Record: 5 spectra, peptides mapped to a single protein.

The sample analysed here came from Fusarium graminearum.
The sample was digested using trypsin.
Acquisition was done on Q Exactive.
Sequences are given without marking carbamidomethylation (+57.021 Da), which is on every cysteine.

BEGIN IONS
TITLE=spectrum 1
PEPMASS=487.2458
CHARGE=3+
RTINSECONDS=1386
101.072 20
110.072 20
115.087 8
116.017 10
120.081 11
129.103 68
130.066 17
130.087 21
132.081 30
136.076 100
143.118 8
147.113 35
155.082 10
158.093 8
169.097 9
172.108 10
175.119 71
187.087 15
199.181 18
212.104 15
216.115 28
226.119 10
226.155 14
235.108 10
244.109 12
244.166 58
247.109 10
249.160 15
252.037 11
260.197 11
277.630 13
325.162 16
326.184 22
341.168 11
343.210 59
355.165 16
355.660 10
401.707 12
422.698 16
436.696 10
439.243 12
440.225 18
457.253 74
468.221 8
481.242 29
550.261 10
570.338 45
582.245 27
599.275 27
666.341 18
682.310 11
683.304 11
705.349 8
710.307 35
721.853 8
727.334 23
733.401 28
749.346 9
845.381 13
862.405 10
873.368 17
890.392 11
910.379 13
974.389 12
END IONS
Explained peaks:
| m/z | ion |
|---|---|
| 175.119 | y1 +R |
| 343.210 | y3 +PA |
| 172.108 | y3 2+ |
| 457.253 | y4 +N |
| 570.338 | y5 +L |
| 733.401 | y6 +Y |
| 666.341 | y11 2+ |
| 439.243 | b4 |
| 599.275 | b5 +C |
| 727.334 | b6 +Q |
| 890.392 | b7 +Y |
| 326.184 | y3-NH3 |
| 440.225 | y4-NH3 |
| 325.162 | b3-NH3 |
| 582.245 | b5-NH3 |
| 710.307 | b6-NH3 |
| 355.165 | b6-H2O 2+ |
| 355.660 | b6-NH3 2+ |
| 873.368 | b7-NH3 |
| 436.696 | b7-H2O 2+ |
| 550.261 | b9-H2O 2+ |
| 101.072 | a1 |
| 158.093 | a2 |
| 862.405 | a7 |
| 481.242 | prec-H2O 3+ |
| 169.097 | internal PA |
| 212.104 | internal NP |
| 136.076 | Imm-Y |
Plausible peptides:
1) QGRPCQYLNPAR	0.99

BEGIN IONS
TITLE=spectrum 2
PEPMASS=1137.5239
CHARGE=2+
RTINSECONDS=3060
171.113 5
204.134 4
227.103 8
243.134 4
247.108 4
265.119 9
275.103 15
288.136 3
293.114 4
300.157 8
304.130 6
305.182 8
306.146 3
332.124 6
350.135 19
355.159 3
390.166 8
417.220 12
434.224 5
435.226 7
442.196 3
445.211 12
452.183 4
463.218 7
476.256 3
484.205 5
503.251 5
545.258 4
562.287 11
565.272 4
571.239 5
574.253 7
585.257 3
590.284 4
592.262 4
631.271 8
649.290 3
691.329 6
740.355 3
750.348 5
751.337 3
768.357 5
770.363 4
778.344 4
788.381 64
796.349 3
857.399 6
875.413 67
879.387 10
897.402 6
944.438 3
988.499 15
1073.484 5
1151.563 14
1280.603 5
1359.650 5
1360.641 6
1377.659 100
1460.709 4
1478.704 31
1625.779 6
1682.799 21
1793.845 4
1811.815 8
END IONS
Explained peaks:
| m/z | ion |
|---|---|
| 204.134 | y2 +GK |
| 305.182 | y3 +T |
| 434.224 | y4 +E |
| 562.287 | y5 +Q |
| 691.329 | y6 +E |
| 788.381 | y7 +P |
| 875.413 | y8 +S |
| 988.499 | y9 +I |
| 1151.563 | y10 +Y |
| 1280.603 | y11 +E |
| 1377.659 | y12 +P |
| 1478.704 | y13 +T |
| 1625.779 | y14 +F |
| 1682.799 | y15 +G |
| 293.114 | b2 +EY |
| 350.135 | b3 +G |
| 463.218 | b4 +L |
| 592.262 | b5 +E |
| 649.290 | b6 +G |
| 796.349 | b7 +F |
| 897.402 | b8 +T |
| 545.258 | y5-NH3 |
| 770.363 | y7-H2O |
| 857.399 | y8-H2O |
| 1359.650 | y12-H2O |
| 1360.641 | y12-NH3 |
| 1460.709 | y13-H2O |
| 1793.845 | y16-H2O |
| 275.103 | b2-H2O |
| 332.124 | b3-H2O |
| 445.211 | b4-H2O |
| 574.253 | b5-H2O |
| 631.271 | b6-H2O |
| 778.344 | b7-H2O |
| 879.387 | b8-H2O |
| 265.119 | a2 |
| 435.226 | a4 |
| 768.357 | a7 |
| 171.113 | internal GL |
| 227.103 | internal PE |
| 243.134 | internal LE |
| 288.136 | internal GFT-H2O |
| 300.157 | internal GLE |
| 306.146 | internal GFT |
| 355.159 | internal PEQ |
| 390.166 | internal PEY |
| 442.196 | internal SPEQ |
| 484.205 | internal PEQE |
| 503.251 | internal PEYI |
| 585.257 | internal PEQET |
| 590.284 | internal PEYIS |
Plausible peptides:
1) EYGLEGFTPEYISPEQETGK	0.99

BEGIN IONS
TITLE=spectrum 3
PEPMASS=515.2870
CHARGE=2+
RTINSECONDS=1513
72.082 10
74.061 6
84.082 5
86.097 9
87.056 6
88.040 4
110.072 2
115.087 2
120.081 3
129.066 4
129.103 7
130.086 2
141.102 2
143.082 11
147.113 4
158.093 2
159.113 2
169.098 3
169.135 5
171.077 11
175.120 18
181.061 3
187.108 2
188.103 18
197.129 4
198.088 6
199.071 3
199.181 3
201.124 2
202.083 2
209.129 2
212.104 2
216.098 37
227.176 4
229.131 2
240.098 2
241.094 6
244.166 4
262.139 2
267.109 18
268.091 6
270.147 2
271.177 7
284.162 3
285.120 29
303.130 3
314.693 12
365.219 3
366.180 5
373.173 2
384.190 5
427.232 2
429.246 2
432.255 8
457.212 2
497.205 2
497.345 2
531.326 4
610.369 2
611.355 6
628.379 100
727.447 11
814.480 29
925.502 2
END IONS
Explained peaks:
| m/z | ion |
|---|---|
| 175.120 | y1 +R |
| 432.255 | y4 +SVA |
| 531.326 | y5 +V |
| 628.379 | y6 +P |
| 314.693 | y6 2+ |
| 727.447 | y7 +V |
| 814.480 | y8 +S |
| 216.098 | b2 +NT |
| 303.130 | b3 +S |
| 158.093 | y1-NH3 |
| 229.131 | y2-NH3 |
| 610.369 | y6-H2O |
| 611.355 | y6-NH3 |
| 198.088 | b2-H2O |
| 199.071 | b2-NH3 |
| 285.120 | b3-H2O |
| 384.190 | b4-H2O |
| 87.056 | a1 |
| 188.103 | a2 |
| 159.113 | internal SV-CO |
| 169.098 | internal SV-H2O |
| 169.135 | internal VP-CO |
| 187.108 | internal SV |
| 197.129 | internal VP |
| 284.162 | internal SVP |
| 72.082 | Imm-V |
| 74.061 | Imm-T |
Plausible peptides:
1) NTSVPVSVAR	0.99

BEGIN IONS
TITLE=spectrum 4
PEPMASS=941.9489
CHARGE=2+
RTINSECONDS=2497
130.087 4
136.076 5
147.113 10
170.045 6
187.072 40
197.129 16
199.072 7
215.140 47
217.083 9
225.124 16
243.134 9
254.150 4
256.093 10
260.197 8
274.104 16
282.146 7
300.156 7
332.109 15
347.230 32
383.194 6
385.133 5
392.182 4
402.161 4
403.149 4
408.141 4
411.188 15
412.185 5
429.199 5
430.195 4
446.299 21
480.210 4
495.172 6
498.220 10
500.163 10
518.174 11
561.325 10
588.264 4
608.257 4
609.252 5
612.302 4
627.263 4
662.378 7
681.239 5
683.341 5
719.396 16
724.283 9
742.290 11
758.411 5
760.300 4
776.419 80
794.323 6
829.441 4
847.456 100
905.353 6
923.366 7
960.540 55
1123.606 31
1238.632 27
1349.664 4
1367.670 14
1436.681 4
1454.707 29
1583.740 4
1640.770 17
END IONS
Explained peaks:
| m/z | ion |
|---|---|
| 147.113 | y1 +K |
| 260.197 | y2 +I |
| 347.230 | y3 +S |
| 446.299 | y4 +V |
| 561.325 | y5 +D |
| 662.378 | y6 +T |
| 719.396 | y7 +G |
| 776.419 | y8 +G |
| 847.456 | y9 +A |
| 960.540 | y10 +L |
| 1123.606 | y11 +Y |
| 1238.632 | y12 +D |
| 1367.670 | y13 +E |
| 1454.707 | y14 +S |
| 1583.740 | y15 +E |
| 1640.770 | y16 +G |
| 243.134 | b2 +EI |
| 300.156 | b3 +G |
| 429.199 | b4 +E |
| 760.300 | b7 +SED |
| 923.366 | b8 +Y |
| 130.087 | y1-NH3 |
| 758.411 | y8-H2O |
| 829.441 | y9-H2O |
| 1349.664 | y13-H2O |
| 1436.681 | y14-H2O |
| 225.124 | b2-H2O |
| 282.146 | b3-H2O |
| 411.188 | b4-H2O |
| 498.220 | b5-H2O |
| 627.263 | b6-H2O |
| 742.290 | b7-H2O |
| 905.353 | b8-H2O |
| 215.140 | a2 |
| 187.072 | internal GE |
| 199.072 | internal ES-H2O |
| 217.083 | internal ES |
| 256.093 | internal GES-H2O |
| 274.104 | internal GES |
| 332.109 | internal SED |
| 392.182 | internal DYL |
| 403.149 | internal GESE |
| 408.141 | internal EDY |
| 495.172 | internal SEDY |
| 136.076 | Imm-Y |
Plausible peptides:
1) EIGESEDYLAGGTDVSIK	0.99

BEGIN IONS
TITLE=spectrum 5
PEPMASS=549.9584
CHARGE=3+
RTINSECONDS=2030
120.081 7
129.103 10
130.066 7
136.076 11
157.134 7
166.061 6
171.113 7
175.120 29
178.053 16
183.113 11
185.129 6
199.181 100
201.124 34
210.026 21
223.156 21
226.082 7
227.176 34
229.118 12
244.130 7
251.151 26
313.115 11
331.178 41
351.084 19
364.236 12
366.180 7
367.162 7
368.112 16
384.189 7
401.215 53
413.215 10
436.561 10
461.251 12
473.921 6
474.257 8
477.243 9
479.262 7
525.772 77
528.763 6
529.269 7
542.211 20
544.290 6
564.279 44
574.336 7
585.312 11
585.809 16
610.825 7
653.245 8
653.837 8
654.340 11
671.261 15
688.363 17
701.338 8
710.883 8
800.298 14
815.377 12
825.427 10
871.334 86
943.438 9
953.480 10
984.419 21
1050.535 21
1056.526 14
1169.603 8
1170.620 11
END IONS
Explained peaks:
| m/z | ion |
|---|---|
| 175.120 | y1 +R |
| 401.215 | y3 +PE |
| 564.279 | y4 +Y |
| 701.338 | y5 +H |
| 815.377 | y6 +N |
| 943.438 | y7 +Q |
| 1056.526 | y8 +L |
| 528.763 | y8 2+ |
| 1169.603 | y9 +I |
| 585.312 | y9 2+ |
| 653.837 | y10 2+ +H |
| 473.921 | y11 3+ +L |
| 229.118 | b2 +EV |
| 479.262 | b4 +LH |
| 384.189 | y3-NH3 |
| 461.251 | b4-H2O |
| 574.336 | b5-H2O |
| 201.124 | a2 |
| 544.290 | prec-NH3 3+ |
| 364.236 | internal LHI |
| 136.076 | Imm-Y |
| 474.257 | y11 3+ 13C |
| 529.269 | y8 2+ 13C |
| 585.809 | y9 2+ 13C |
| 654.340 | y10 2+ 13C |
Plausible peptides:
1) EVLHILQNHYPER	0.99

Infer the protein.
CRAL-TRIO domain-containing protein (FUG_LOCUS18532, A0A2H3GPC8, Gibberella zeae).

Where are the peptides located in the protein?
EYGLEGFTPEYISPEQETGK (107-126), QGRPCQYLNPAR (135-146), NTSVPVSVAR (191-200), EVLHILQNHYPER (201-213), EIGESEDYLAGGTDVSIK (303-320).

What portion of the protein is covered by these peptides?
Covered: 73 of 350 residues = 21%.